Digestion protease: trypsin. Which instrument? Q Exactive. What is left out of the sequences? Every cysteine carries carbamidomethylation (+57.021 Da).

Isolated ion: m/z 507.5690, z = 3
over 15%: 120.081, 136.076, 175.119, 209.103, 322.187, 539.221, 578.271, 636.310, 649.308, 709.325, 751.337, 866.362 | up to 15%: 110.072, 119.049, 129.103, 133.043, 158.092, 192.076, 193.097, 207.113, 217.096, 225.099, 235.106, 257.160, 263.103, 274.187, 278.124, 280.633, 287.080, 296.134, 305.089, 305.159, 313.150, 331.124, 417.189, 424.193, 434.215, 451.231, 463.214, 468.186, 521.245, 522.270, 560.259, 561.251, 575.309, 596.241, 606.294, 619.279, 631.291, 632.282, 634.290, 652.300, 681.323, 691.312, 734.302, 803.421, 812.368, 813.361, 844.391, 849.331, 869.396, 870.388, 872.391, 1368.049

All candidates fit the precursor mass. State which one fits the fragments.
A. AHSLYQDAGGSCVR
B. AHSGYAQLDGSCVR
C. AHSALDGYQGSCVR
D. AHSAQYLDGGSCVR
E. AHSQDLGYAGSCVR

AHSQDLGYAGSCVR, choice E.

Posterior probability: 99%
Explained peaks:
| m/z | ion |
|---|---|
| 175.119 | y1 |
| 274.187 | y2 |
| 434.215 | y3 |
| 521.245 | y4 |
| 578.271 | y5 |
| 649.308 | y6 |
| 812.368 | y7 |
| 869.396 | y8 |
| 209.103 | b2 |
| 296.134 | b3 |
| 424.193 | b4 |
| 539.221 | b5 |
| 652.300 | b6 |
| 709.325 | b7 |
| 872.391 | b8 |
| 158.092 | y1-NH3 |
| 257.160 | y2-NH3 |
| 417.189 | y3-NH3 |
| 560.259 | y5-H2O |
| 561.251 | y5-NH3 |
| 280.633 | y5-H2O++ |
| 631.291 | y6-H2O |
| 632.282 | y6-NH3 |
| 278.124 | b3-H2O |
| 634.290 | b6-H2O |
| 691.312 | b7-H2O |
| 463.214 | b9-H2O++ |
| 844.391 | a8 |
| 207.113 | int YA-CO |
| 225.099 | int HS |
| 235.106 | int YA |
| 287.080 | int GSC-H2O |
| 305.089 | int GSC |
| 331.124 | int SQD |
| 468.186 | int HSQD |
| 110.072 | immonium H |
| 133.043 | immonium C(cam) |
| 136.076 | immonium Y |
Further peaks fit a co-eluting peptide: FDDNAEFR, charge 2, m/z 507.22; its peaks: b2 263.103, y2 322.187, y3 451.231, y4 522.270, y5 636.310, y6 751.337, y7 866.362